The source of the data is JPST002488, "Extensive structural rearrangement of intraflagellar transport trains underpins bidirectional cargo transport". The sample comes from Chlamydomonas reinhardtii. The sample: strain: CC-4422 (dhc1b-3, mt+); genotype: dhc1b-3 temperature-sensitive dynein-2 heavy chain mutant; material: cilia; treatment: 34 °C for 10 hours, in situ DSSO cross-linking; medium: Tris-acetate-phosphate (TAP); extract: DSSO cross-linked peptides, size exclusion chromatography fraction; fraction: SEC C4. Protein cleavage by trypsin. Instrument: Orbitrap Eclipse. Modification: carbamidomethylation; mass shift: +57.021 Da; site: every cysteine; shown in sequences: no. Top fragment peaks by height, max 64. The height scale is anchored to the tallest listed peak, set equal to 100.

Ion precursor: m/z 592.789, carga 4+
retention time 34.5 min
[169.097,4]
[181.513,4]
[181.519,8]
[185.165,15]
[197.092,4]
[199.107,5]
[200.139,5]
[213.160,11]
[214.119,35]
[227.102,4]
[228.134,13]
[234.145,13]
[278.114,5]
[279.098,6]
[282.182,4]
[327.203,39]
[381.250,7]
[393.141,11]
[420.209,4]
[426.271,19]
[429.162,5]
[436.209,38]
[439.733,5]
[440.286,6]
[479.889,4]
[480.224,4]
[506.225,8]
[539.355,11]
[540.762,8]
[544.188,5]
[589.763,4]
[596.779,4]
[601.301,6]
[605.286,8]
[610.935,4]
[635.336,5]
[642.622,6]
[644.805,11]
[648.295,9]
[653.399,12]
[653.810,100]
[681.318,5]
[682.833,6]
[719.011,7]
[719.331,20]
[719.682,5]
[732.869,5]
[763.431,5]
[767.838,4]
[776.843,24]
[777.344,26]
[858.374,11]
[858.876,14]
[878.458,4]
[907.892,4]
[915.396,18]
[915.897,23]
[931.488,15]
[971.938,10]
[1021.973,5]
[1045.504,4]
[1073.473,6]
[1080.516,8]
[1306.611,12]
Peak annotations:
y2	234.15
y4	420.21
y6	635.34
y7	763.43
y8	878.46
y8(2+)	439.73
y10	1080.52
y10(2+)	540.76
y11(2+)	605.29
y12	1306.61
y12(2+)	653.81
y12(3+)	436.21
y13(2+)	719.33
y13(3+)	479.89
y14(2+)	776.84
y15(2+)	858.37
y16(2+)	915.40
y17(2+)	971.94
y17(3+)	648.30
y18(3+)	681.32
y19(3+)	719.01
b2	214.12
b3	327.20
b4	426.27
b5	539.36
b6	653.40
b8	931.49
y12-18(2+)	644.81
y14-18(2+)	767.84
b2-17	197.09
b9-17	1045.50
int. IV-28	185.17
int. PE-28	199.11
int. NI-28	200.14
int. IV	213.16
int. PE	227.10
int. NI	228.13
int. NY	278.11
int. YD	279.10
int. NYD	393.14
int. PESD	429.16
int. NIVI	440.29
int. INYD	506.23
int. PESDD	544.19
y13(3+) iso1	480.22
y14(2+) iso1	777.34
y15(2+) iso1	858.88
y16(2+) iso1	915.90
ID: VNIVINYDMPESDDKSKGESK [0.99]
Elemental formula: C100H162N26O38S | Calculated mass: 2367.1264 Da | Matched intensity: 89% | Source protein: RNA helicase (CHLRE_17g719000v5, A8JIJ1) | Residues: 351-371 | Taxon: Chlamydomonas reinhardtii | Observed mass: 2367.127 Da